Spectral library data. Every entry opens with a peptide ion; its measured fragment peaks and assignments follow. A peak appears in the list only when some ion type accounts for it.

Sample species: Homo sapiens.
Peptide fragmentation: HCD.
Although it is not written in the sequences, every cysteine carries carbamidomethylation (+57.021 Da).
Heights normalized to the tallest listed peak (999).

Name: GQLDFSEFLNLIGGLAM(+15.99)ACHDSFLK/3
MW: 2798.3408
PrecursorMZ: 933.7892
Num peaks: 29
228.1347 451 internal IGG
260.1976 150 y2+
299.1714 291 b3+
341.2185 350 internal LNL
346.1407 112 internal FSE-H2O
364.1496 328 internal FSE
375.2035 247 internal FLN
397.1699 216 b4-NH3+
414.1985 167 b4+
488.2871 136 internal FLNL
494.2960 217 y4+
544.2437 108 b5-NH3+
561.2727 111 b5+
609.3305 161 y5+
746.3819 191 y6+
768.3679 123 y14++
906.4070 227 y7+
977.4597 293 y8+
1060.4840 115 y9-CH4SO+
1124.4917 202 y9+
1131.5286 134 y10-CH4SO+
1195.5189 338 y10+
1308.6121 126 y11+
1358.6501 469 y13-CH4SO+
1365.6216 225 y12+
1422.6525 999 y13+
1471.7388 207 y14-CH4SO+
1535.7426 381 y14+
1648.8059 107 y15+
Chance of being right: 99%

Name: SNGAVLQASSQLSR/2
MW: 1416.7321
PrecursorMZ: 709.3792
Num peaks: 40
175.1193 50 y1+
202.0832 121 b2+
228.1358 70 internal GAV
241.0951 54 b3-H2O+
242.0785 17 b3-NH3+
242.1511 48 internal LQ
243.1107 42 internal NGA
259.1051 251 b3+
262.1530 89 y2+
302.1476 80 a4+
312.1319 155 b4-H2O+
313.1159 189 b4-NH3+
330.1427 278 b4+
341.2199 34 internal VLQ
342.1797 29 internal NGAV
375.2372 50 y3+
401.2164 67 a5+
411.2010 109 b5-H2O+
412.1853 140 b5-NH3+
429.2123 125 b5+
503.2971 46 y4+
514.3032 27 a6+
524.2855 36 b6-H2O+
525.2715 60 b6-NH3+
542.2958 45 b6+
590.3296 99 y5+
670.3555 16 b7+
677.3616 394 y6+
700.3677 29 prec-H2O++
730.3870 15 y7-H2O+
748.3999 669 y7+
858.4529 49 y8-H2O+
859.4363 102 y8-NH3+
876.4585 776 y8+
972.5154 54 y9-NH3+
989.5436 999 y9+
1071.5822 27 y10-NH3+
1088.6136 391 y10+
1159.6436 62 y11+
1216.6758 101 y12+
Chance of being right: 99%

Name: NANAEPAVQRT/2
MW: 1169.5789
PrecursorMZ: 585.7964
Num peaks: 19
102.0544 39 y1-H2O+
158.0923 238 a2+
169.0600 15 b2-NH3+
186.0868 362 b2+
257.1260 21 internal ANA
272.1364 34 a3+
276.1679 33 y2+
283.1038 68 b3-NH3+
300.1295 161 b3+
315.1276 57 internal NAE
336.1946 117 y6++
354.1430 23 b4-NH3+
371.1666 153 b4+
386.1663 13 internal ANAE
404.2270 33 y3+
671.3819 999 y6+
800.4252 234 y7+
871.4644 265 y8+
985.5046 260 y9+
Chance of being right: 99%

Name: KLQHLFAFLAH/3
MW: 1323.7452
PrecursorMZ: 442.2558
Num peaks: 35
110.0714 570 immonium H
120.0809 503 immonium F
156.0765 999 y1+
191.1179 46 internal FA-CO
209.1030 90 y2-H2O+
219.1121 94 internal FA
227.1138 323 y2+
233.1651 131 internal LF-CO
245.6409 29 b4-NH3++
254.1549 42 b4++
261.1581 44 internal LF
266.1248 28 internal QH
302.1828 27 b5-NH3++
310.6961 55 b5++
332.1965 115 internal LFA
340.1970 148 y3+
366.1808 51 internal FAF
379.2095 185 internal LQH
403.2339 43 internal AFLA
411.2339 31 b7-NH3++
419.7479 33 b7++
478.2597 116 y8++
487.2664 180 y4+
490.2769 236 b4-NH3+
492.2904 39 internal LQHL
507.3032 536 b4+
558.3025 287 y5+
598.8307 45 y10++
603.3588 90 b5-NH3+
620.3874 126 b5+
705.3715 251 y6+
818.4547 46 y7+
838.4869 35 b7+
955.5145 34 y8+
985.5561 50 b8+
Chance of being right: 99%

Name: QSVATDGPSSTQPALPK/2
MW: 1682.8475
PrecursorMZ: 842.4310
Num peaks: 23
101.0718 130 a1+
129.1026 312 y1-H2O+
130.0866 89 y1-NH3+
147.1133 134 y1+
198.0877 142 b2-H2O+
216.0981 299 b2+
226.1553 162 y2-H2O+
244.1660 999 y2+
297.1565 330 b3-H2O+
298.1405 312 b3-NH3+
315.1662 290 b3+
368.1941 155 b4-H2O+
369.1788 120 b4-NH3+
386.2028 80 b4+
525.3407 583 y5+
584.2695 87 b6-H2O+
653.3984 105 y6+
833.4297 325 prec-H2O++
1025.5604 265 y10+
1082.5834 609 y11+
1197.6144 478 y12+
1298.6584 440 y13+
1369.6984 304 y14+
Chance of being right: 99%

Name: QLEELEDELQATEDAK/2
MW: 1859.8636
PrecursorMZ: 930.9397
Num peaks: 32
129.1023 183 y1-H2O+
147.1130 368 y1+
214.1545 999 a2+
218.1499 422 y2+
224.1398 390 b2-H2O+
225.1223 561 b2-NH3+
241.0822 371 internal EE-H2O
242.1494 608 b2+
243.1344 357 internal LE
245.0773 143 internal ED
259.0914 667 internal EE
333.1771 400 y3+
353.1815 414 b3-H2O+
354.1646 739 b3-NH3+
371.1926 390 b3+
372.1761 347 internal LEE
374.1205 222 internal EDE
462.2185 191 y4+
482.2246 320 b4-H2O+
483.2061 582 b4-NH3+
487.2029 236 internal ELED
563.2650 434 y5+
616.2937 167 y6-H2O+
634.3047 757 y6+
875.4364 371 y8+
921.9252 219 prec-H2O++
1004.4773 248 y9+
1119.5142 599 y10+
1230.5266 220 y11-H2O+
1248.5516 633 y11+
1361.6307 518 y12+
1490.6567 242 y13+
Chance of being right: 99%